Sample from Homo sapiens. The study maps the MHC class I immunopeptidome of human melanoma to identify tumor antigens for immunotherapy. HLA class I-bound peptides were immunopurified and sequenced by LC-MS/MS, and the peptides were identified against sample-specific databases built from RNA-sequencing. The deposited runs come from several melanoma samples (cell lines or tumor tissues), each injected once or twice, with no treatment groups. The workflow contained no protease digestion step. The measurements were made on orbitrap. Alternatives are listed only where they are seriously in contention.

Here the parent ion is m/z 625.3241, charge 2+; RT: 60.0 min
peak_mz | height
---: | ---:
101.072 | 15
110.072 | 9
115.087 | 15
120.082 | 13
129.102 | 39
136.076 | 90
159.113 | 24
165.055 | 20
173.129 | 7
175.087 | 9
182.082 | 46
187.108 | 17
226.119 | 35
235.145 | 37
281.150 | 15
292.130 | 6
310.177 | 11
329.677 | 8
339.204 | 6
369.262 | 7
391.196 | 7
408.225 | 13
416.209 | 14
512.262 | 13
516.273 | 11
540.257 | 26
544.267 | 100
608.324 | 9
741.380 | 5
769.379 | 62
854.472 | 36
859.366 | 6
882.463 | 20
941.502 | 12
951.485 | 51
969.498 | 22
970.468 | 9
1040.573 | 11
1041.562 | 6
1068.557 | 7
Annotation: 101.072 -> immonium Q, 136.076 -> immonium Y, 159.113 -> internal SV-28, 182.082 -> y1, 187.108 -> internal SV, 226.119 -> internal QP, 281.150 -> y2, 339.204 -> internal PQI, 416.209 -> b3, 516.273 -> a4, 544.267 -> b4, 741.380 -> a6, 769.379 -> b6, 854.472 -> a7, 882.463 -> b7, 941.502 -> a8, 951.485 -> b8-18, 969.498 -> b8, 1040.573 -> a9, 1068.557 -> b9
Possible peptides: {"RMQQPQISVY": "confident"}
PTMs: none
Elemental formula: C54H88N16O16S
Calculated monoisotopic mass: 1248.6285 Da
Mass error: +4.1 ppm
Intensity explained: 69%
Cleavages seen: 6 of 9
From protein: Polyhomeotic-like protein 3 (PHC3, Q8NDX5)
Protein positions: 30-39
Stretches of unproven order: R1-Q3, P5-Q6